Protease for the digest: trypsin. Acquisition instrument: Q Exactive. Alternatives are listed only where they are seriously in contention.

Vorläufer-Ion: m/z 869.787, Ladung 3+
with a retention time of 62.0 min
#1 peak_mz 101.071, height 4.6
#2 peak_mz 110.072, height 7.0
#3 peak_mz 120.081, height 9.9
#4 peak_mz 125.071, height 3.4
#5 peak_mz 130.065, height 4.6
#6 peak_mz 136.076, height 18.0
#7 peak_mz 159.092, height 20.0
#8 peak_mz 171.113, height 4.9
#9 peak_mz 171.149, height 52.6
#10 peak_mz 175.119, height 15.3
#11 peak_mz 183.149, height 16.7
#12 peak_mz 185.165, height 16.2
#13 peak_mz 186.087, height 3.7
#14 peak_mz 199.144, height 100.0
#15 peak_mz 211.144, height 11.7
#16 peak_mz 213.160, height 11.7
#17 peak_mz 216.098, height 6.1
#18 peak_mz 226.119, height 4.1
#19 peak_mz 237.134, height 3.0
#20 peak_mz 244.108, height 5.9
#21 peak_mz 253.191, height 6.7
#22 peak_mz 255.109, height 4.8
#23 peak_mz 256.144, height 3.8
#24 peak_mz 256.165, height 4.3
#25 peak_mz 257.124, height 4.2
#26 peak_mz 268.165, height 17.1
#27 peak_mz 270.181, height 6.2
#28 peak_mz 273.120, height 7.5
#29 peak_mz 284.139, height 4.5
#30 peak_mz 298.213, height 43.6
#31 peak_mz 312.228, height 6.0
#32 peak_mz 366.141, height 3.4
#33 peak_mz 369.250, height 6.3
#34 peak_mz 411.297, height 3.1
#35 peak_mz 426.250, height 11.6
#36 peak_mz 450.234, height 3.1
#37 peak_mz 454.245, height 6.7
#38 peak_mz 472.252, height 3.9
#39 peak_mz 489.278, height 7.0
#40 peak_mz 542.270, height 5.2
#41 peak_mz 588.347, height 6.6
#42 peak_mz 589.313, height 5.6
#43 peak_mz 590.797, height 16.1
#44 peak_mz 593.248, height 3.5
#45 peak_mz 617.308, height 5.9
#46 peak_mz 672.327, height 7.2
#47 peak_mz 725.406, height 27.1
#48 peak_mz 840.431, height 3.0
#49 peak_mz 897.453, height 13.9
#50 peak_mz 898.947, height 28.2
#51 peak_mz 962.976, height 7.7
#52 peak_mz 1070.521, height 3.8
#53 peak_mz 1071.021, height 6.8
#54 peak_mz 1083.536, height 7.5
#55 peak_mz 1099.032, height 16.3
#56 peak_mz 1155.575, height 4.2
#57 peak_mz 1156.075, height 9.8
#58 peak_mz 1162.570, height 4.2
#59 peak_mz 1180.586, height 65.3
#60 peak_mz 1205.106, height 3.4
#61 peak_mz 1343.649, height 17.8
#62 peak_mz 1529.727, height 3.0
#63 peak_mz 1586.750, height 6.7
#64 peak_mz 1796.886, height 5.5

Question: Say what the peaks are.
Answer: 175.119 [y1 +R], 489.278 [y4 +NSL], 588.347 [y5 +V], 725.406 [y6 +H], 840.431 [y7 +D], 897.453 [y8 +G], 1083.536 [y9 +W], 542.270 [y9(2+)], 1180.586 [y10 +P], 590.797 [y10(2+)], 1343.649 [y11 +Y], 672.327 [y11(2+)], 1529.727 [y12 +W], 1586.750 [y13 +G], 1796.886 [y15 +PL], 898.947 [y15(2+)], 962.976 [y17(2+) +GA], 1070.521 [y19(2+) +SQ], 1099.032 [y20(2+) +G], 1155.575 [y21(2+) +L], 1205.106 [y22(2+) +V], 199.144 [b2 +VV], 298.213 [b3 +V], 411.297 [b4 +L], 472.252 [y4-17], 1162.570 [y10-18], 171.149 [a2], 171.113 [int(LG)], 183.149 [int(PL-28)], 185.165 [int(VL-28)], 186.087 [int(QG)], 211.144 [int(PL)], 213.160 [int(VL)], 216.098 [int(SQ)], 226.119 [int(GAP)], 237.134 [int(HV)], 244.108 [int(GW)], 255.109 [int(GSQ-18)], 256.144 [int(PW-28)], 257.124 [int(QGA)], 268.165 [int(PLG)], 270.181 [int(VLG)], 273.120 [int(GSQ)], 284.139 [int(PW)], 312.228 [int(VVL)], 369.250 [int(VVLG)], 454.245 [int(PLGW)], 593.248 [int(PWGDH)], 617.308 [int(PLGWY)], 101.071 [Q immonium], 110.072 [H immonium], 136.076 [Y immonium], 159.092 [W immonium], 1071.021 [y19(2+) iso1], 1156.075 [y21(2+) iso1]

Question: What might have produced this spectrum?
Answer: VVVLGSQGAPLGWYPWGDHVNSLR
Estimated probability: 0.99